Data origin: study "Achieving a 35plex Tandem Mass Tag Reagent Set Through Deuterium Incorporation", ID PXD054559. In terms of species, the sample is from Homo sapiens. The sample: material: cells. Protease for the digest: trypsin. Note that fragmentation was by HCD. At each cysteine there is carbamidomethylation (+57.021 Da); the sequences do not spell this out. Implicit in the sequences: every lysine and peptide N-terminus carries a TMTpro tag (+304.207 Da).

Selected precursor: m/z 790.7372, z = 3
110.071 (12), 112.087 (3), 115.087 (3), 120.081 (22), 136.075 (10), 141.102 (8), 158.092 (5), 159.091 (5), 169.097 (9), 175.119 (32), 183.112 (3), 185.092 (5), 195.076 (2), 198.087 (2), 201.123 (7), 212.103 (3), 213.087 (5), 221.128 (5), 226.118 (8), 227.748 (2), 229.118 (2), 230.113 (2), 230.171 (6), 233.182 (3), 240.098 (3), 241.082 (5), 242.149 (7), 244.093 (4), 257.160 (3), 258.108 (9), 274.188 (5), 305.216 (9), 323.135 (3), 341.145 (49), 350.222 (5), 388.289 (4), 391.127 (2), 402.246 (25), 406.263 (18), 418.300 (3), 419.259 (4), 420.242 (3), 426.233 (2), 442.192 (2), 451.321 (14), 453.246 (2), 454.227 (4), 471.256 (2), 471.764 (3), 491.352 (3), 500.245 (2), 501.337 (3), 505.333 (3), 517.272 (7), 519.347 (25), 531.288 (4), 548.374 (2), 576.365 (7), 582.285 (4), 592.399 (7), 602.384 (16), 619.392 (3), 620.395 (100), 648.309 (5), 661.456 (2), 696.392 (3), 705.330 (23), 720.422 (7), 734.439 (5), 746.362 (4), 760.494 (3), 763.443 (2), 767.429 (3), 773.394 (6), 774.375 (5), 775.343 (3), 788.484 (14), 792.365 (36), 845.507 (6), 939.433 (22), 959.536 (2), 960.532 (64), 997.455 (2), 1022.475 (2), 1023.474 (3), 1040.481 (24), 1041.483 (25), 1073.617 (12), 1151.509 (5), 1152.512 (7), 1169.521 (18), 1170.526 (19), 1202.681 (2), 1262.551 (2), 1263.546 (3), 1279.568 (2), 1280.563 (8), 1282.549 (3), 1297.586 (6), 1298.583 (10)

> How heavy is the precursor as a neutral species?
From (m/z − 1.00728) × 3 we get 2369.190 Da.

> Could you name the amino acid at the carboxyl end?
Residue: arginine (R).

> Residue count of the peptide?
19 residues long.

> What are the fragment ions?
175.119 = y1, 274.188 = y2, 402.246 = y3, 517.272 = y4, 648.309 = y5, 705.330 = y6, 792.365 = y7, 939.433 = y8, 1040.481 = y9, 1169.521 = y10, 1297.586 = y11, 406.263 = b1, 519.347 = b2, 620.395 = b3, 788.484 = b5, 845.507 = b6, 960.532 = b7, 1073.617 = b8, 158.092 = y1-NH3, 257.160 = y2-NH3, 500.245 = y4-NH3, 775.343 = y7-NH3, 1022.475 = y9-H2O, 1151.509 = y10-H2O, 1279.568 = y11-H2O, 1280.563 = y11-NH3, 501.337 = b2-H2O, 602.384 = b3-H2O, 491.352 = a2, 592.399 = a3, 141.102 = int. PA-CO, 169.097 = int. PA, 201.123 = int. DL-CO, 226.118 = int. PAG, 229.118 = int. DL, 230.113 = int. QE-CO, 240.098 = int. QE-H2O, 242.149 = int. LQ, 244.093 = int. DQ, 258.108 = int. QE, 341.145 = int. PAGD, 391.127 = int. SGMD, 454.227 = int. PAGDL, 582.285 = int. PAGDLQ, 112.087 = imm R-NH3, 120.081 = imm F, 305.216 = cleaved tag, 1023.474 = y9-H2O M+1, 1041.483 = y9 M+1, 1152.512 = y10-H2O M+1, 1170.526 = y10 M+1

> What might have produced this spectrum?
TLTPAGDLQETFSGMDQVR, probability 99%

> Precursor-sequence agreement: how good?
The calculated m/z comes out at 790.7359, for an error of +1.7 ppm.